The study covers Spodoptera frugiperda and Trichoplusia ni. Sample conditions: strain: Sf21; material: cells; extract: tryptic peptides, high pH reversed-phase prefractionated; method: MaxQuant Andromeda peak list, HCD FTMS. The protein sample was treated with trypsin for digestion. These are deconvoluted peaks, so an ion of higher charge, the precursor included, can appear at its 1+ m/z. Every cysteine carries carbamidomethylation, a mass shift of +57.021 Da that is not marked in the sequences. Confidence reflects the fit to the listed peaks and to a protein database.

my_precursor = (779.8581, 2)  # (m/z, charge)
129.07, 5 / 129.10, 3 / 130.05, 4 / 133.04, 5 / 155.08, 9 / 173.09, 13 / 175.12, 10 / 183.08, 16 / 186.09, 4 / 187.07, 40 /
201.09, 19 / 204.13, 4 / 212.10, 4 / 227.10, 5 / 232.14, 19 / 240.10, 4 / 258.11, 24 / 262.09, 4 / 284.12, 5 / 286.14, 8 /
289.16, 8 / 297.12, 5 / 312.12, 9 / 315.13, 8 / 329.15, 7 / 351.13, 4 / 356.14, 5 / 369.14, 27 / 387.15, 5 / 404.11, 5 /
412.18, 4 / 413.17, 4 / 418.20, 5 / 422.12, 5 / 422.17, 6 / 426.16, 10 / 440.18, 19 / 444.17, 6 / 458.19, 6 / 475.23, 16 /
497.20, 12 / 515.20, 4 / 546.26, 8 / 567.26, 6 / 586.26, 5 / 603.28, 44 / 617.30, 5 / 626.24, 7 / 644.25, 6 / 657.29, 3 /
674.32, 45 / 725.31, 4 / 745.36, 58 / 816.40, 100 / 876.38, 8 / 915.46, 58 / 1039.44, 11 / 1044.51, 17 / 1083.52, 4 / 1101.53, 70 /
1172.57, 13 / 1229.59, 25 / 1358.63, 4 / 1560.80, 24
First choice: EAEGAGEVAAAGAGGEGR, 0.99
Elemental formula: C61H99N21O27
Monoisotopic mass: 1557.7019 Da
Bond coverage: 15 of 17
Order not shown by the fragments: E1-A2, G15-E16
Annotated peaks: 129.07: internal GA; 173.09: a2; 175.12: y1; 183.08: b2-H2O; 186.09: internal GAG; 187.07: internal EG; 201.09: b2; 232.14: y2; 240.10: internal AEG-H2O; 258.11: internal AEG; 286.14: internal GEV; 312.12: b3-H2O; 315.13: internal EGAG; 329.15: internal AEGA; 369.14: b4-H2O; 387.15: b4; 418.20: y4; 440.18: b5-H2O; 458.19: b5; 475.23: y5; 497.20: b6-H2O; 546.26: y6; 586.26: y7-NH3; 603.28: y7; 626.24: b7-H2O; 644.25: b7; 657.29: y8-NH3; 674.32: y8; 725.31: b8-H2O; 745.36: y9; 816.40: y10; 915.46: y11; 1044.51: y12; 1083.52: y13-H2O; 1101.53: y13; 1172.57: y14; 1229.59: y15; 1358.63: y16